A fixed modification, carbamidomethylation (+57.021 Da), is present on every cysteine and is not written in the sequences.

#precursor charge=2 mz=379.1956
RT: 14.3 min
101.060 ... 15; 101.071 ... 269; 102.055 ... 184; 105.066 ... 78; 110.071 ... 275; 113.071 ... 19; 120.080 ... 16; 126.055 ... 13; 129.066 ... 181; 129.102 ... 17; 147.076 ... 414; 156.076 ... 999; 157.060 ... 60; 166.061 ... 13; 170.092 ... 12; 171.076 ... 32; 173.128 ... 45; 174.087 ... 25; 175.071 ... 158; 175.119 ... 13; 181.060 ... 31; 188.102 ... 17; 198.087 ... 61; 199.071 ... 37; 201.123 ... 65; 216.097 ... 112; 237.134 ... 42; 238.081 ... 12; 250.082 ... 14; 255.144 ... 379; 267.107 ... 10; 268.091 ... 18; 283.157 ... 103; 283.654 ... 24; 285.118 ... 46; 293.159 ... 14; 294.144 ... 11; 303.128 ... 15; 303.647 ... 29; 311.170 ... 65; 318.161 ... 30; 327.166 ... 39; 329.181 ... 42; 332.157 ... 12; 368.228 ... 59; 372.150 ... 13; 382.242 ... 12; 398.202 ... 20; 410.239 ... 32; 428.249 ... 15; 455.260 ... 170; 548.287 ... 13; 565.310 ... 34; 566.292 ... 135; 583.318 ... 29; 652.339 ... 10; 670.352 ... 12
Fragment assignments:
* 156.076 = y1 +H
* 255.144 = y2 +V
* 368.228 = y3 +L
* 455.260 = y4 +S
* 583.318 = y5 +Q
* 670.352 = y6 +S
* 175.071 = b2 +SS
* 303.128 = b3 +Q
* 237.134 = y2-H2O
* 565.310 = y5-H2O
* 566.292 = y5-NH3
* 283.157 = y5-H2O^2
* 652.339 = y6-H2O
* 327.166 = y6-NH3^2
* 157.060 = b2-H2O
* 285.118 = b3-H2O
* 372.150 = b4-H2O
* 147.076 = a2
* 173.128 = internal-SL-CO
* 188.102 = internal-SQ-CO
* 198.087 = internal-SQ-H2O
* 201.123 = internal-SL
* 216.097 = internal-SQ
* 311.170 = internal-QSL-H2O
* 329.181 = internal-QSL
* 428.249 = internal-QSLV
* 101.071 = imm(Q)
* 110.071 = imm(H)
Sequences that fit:
- SSQSLVH | 0.50
- SSQSIVH | 0.50
Leucine and isoleucine cannot be told apart here.
Observed mass: 756.377 Da

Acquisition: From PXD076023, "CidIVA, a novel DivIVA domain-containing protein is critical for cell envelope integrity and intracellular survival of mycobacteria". Sample details: organism: Mycobacterium smegmatis; material: cell lysate immunoprecipitate; treatment: anti-FLAG pull-down; time: 12 h growth. The proteins underwent trypsin digestion. MS/MS on orbitrap, fragmentation by HCD.